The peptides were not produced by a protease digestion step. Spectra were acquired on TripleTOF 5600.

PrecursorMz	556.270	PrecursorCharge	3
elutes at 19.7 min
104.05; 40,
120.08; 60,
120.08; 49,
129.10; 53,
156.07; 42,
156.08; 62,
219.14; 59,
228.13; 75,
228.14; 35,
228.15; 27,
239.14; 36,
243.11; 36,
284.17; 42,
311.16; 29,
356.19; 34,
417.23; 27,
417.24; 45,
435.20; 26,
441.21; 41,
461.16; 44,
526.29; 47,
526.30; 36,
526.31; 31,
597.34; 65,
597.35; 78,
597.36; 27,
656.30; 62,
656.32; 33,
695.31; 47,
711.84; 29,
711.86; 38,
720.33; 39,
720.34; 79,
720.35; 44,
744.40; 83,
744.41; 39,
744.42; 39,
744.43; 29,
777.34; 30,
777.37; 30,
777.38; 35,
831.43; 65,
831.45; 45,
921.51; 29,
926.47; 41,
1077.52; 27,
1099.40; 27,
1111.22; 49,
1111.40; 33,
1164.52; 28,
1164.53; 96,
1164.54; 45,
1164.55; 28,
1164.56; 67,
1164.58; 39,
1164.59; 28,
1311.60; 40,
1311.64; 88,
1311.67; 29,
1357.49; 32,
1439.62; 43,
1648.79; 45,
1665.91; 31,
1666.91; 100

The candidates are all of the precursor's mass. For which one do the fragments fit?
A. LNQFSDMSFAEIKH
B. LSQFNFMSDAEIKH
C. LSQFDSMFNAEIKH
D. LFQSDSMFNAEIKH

Choice A (LNQFSDMSFAEIKH). Matches (b and y ions) = 13 for A, 5 for B, 5 for C and 5 for D.

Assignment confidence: near certain
Peak assignments: 156.08 -> y1, 526.30 -> y4, 597.34 -> y5, 744.40 -> y6, 831.43 -> y7, 1077.52 -> y9, 1164.54 -> y10, 1311.60 -> y11, 656.30 -> y11^2, 720.34 -> y12^2, 777.37 -> y13^2, 228.14 -> b2, 356.19 -> b3, 104.05 -> imm. M, 120.08 -> imm. F